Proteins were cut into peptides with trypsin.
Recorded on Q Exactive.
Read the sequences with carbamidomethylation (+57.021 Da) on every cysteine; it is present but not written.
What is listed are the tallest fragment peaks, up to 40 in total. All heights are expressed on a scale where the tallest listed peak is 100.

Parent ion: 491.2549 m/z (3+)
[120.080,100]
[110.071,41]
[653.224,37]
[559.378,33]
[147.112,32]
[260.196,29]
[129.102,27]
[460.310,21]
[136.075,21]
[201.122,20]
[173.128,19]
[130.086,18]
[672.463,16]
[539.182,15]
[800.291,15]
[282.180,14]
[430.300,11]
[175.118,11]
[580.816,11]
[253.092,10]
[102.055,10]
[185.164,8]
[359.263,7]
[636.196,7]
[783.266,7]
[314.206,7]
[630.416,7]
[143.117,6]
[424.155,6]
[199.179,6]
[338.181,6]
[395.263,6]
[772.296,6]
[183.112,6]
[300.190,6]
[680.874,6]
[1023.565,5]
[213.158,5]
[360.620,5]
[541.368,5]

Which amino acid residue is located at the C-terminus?
Lysine, symbol K.

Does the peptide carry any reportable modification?
No modifications to list.

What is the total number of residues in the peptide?
13 residues long.

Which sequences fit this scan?
HDNGDNFLVTVLK 99%

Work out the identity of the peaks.
imm H: 110.07
imm F: 120.08
y1-H2O: 129.10
y1-NH3: 130.09
y1: 147.11
int(VT-CO): 173.13
int(VT-H2O): 183.11
int(LV-CO): 185.16
int(VT): 201.12
int(LV): 213.16
b2: 253.09
y2: 260.20
int(VTV-H2O): 282.18
int(VTV): 300.19
int(LVT): 314.21
y3: 359.26
b4: 424.16
y4: 460.31
b5: 539.18
y5-H2O: 541.37
y5: 559.38
b6-NH3: 636.20
b6: 653.22
y6: 672.46
a7: 772.30
b7-NH3: 783.27
b7: 800.29